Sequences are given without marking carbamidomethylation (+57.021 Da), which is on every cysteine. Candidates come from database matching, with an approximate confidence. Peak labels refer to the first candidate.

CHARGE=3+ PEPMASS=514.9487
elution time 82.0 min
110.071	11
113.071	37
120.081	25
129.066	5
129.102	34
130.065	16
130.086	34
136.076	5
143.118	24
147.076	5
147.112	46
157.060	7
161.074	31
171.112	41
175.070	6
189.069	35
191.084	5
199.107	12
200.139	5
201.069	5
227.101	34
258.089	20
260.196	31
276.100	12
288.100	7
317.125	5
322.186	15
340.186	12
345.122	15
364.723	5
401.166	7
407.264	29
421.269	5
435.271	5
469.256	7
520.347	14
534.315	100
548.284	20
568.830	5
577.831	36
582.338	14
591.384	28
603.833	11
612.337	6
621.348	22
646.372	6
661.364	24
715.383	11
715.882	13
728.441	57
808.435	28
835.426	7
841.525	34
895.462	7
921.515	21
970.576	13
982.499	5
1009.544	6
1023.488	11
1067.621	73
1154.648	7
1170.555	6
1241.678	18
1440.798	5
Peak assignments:
110.071	immonium H
120.081	immonium F
129.102	y1-H2O
130.086	y1-NH3
143.118	a2
147.076	SS-CO internal
147.112	y1
157.060	SS-H2O internal
161.074	GM-CO internal
171.112	b2
175.070	SS internal
189.069	GM internal
199.107	PE-CO internal
227.101	PE internal
258.089	GMS-H2O internal
260.196	y2
276.100	GMS internal
322.186	LHA internal
340.186	PEL internal
364.723	y6++
401.166	SSPE internal
407.264	y3
421.269	y7++
435.271	LHAI internal
469.256	HAIF internal
520.347	y4
534.315	y9++
548.284	PELHA internal
568.830	y10-H2O++
577.831	y10++
591.384	y5
612.337	y11-H2O++
621.348	y11++
661.364	PELHAI internal
715.383	y13++
715.882	y13++ iso1
728.441	y6
841.525	y7
970.576	y8
1023.488	b10
1067.621	y9
1154.648	y10
1241.678	y11
Call: IGMSSPELHAIFLK, confident
Modifications: none; Elemental formula: C71H115N17O19S; Error: -2.1 ppm; Share of listed intensity explained: 82%; Bond coverage: 13 of 13; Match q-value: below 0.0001; Organism: Saccharomyces cerevisiae; Observed mass: 1541.824 Da; Residues the ladder does not order: none

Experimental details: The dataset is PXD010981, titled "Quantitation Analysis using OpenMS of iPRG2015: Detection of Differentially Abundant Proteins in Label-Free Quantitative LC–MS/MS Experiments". Sample origin: Saccharomyces cerevisiae. Sample conditions: strain: S288c (ATCC 204508); material: tryptic digest of whole cells with spiked-in protein digests; spike-in mixture: sample 1. Proteolysis: trypsin. Measured on Q Exactive (HCD).